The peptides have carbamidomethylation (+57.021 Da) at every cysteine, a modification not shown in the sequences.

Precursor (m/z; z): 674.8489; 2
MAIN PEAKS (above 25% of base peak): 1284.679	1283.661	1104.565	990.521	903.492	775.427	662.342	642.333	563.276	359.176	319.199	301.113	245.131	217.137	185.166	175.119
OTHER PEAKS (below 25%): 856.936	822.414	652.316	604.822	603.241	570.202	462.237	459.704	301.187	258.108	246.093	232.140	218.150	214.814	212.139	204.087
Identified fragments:
ion	m/z
y1	175.119
a2	217.137
y2	232.140
b2	245.131
internal-MN	246.093
b3	359.176
y4	462.237
y5	563.276
y6	662.342
y7	775.427
y8	903.492
y9	990.521
y10	1104.565
Possible identities:
1) LMNSQLVTTEGR (0.99)
Formula: C55H97N17O20S
Theoretical neutral mass: 1347.6816 Da
Bond coverage: 9 of 11
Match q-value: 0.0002
Neutral mass: 1347.683 Da
Order not shown by the fragments: L1-M2, T9-E10

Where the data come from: Species: Mustela nigripes. Conditions of this sample: material: semen (pooled by diet group); method: C18 nanoLC 60 min, Orbitrap Exploris 480, data-dependent acquisition. The proteins had been digested by trypsin.